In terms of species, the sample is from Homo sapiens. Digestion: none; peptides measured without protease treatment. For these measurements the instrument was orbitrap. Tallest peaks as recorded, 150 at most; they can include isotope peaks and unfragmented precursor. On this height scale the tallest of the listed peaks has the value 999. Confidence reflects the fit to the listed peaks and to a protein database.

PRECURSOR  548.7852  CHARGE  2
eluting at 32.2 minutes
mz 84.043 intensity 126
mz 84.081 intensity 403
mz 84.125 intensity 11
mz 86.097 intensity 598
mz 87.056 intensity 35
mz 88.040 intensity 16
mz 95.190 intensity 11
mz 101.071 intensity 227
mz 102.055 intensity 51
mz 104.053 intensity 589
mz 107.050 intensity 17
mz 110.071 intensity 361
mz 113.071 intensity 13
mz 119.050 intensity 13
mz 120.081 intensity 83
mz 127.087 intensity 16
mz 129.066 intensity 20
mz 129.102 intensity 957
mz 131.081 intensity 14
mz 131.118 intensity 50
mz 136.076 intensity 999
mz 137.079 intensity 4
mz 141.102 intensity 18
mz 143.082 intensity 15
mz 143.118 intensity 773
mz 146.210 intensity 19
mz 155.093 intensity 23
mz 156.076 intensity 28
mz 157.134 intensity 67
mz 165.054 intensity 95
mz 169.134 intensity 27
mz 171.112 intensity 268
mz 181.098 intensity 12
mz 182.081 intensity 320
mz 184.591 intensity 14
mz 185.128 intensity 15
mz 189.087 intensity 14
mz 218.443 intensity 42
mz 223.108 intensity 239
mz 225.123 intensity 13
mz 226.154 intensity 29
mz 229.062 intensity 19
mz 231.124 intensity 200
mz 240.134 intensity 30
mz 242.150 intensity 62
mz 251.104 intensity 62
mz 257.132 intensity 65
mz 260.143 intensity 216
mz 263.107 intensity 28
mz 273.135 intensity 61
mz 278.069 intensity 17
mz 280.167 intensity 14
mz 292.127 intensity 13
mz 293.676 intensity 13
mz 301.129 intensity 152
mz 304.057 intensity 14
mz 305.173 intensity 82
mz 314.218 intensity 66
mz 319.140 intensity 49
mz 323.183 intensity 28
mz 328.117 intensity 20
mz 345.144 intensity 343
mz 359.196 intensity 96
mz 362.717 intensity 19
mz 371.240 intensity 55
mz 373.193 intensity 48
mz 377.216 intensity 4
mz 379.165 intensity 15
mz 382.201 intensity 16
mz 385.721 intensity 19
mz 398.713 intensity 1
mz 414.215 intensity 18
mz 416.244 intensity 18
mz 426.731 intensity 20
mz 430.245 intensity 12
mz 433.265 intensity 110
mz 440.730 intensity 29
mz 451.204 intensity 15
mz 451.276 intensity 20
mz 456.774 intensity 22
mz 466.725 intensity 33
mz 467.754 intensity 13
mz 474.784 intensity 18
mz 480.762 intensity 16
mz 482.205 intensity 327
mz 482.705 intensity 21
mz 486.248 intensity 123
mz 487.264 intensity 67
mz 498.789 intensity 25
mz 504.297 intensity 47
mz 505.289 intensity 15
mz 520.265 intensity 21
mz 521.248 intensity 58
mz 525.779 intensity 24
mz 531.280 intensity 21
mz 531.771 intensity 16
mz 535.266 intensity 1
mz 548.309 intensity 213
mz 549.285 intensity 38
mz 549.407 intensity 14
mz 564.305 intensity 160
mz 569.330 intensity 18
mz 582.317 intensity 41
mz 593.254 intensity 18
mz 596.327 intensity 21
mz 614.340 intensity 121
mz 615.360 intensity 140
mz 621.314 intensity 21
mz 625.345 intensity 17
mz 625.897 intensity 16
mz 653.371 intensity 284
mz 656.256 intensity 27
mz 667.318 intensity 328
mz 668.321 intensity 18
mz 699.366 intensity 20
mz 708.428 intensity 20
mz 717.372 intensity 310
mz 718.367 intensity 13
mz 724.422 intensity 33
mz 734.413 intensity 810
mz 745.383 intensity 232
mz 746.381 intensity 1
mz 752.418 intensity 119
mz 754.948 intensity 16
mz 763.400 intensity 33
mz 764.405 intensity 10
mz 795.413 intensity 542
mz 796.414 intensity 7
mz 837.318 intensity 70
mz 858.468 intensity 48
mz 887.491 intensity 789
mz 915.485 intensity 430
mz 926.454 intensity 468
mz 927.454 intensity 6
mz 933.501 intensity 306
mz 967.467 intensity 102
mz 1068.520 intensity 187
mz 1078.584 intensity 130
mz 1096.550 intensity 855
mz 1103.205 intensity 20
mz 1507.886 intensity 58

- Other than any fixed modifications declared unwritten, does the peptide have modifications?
  No, nothing to report.

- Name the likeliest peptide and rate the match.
  GLMKGKHYY - 0.99

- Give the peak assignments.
  182.081 (y1), 345.144 (y2), 482.205 (y3), 667.318 (y5), 795.413 (y6), 926.454 (y7), 520.265 (y8++), 171.112 (b2), 430.245 (b4), 487.264 (b5), 615.360 (b6), 752.418 (b7), 915.485 (b8), 734.413 (b7-H2O), 143.118 (a2), 724.422 (a7), 887.491 (a8), 260.143 (int MK), 273.135 (int HY-CO), 301.129 (int HY), 314.218 (int KGK), 323.183 (int GKH), 451.276 (int KGKH), 486.248 (int GKHY), 84.081 (immonium K-NH3), 86.097 (immonium L/I), 104.053 (immonium M), 110.071 (immonium H), 136.076 (immonium Y), 137.079 (immonium Y isotope), 668.321 (y5 isotope), 796.414 (y6 isotope), 927.454 (y7 isotope)

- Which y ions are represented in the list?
  y1, y2, y3, y5, y6, y7 and y8.

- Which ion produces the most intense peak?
  The peak at m/z 136.076 comes from immonium Y, that is, the immonium ion of tyrosine.

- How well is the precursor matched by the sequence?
  Compared with the calculated m/z (548.7840), the error amounts to +2.1 ppm.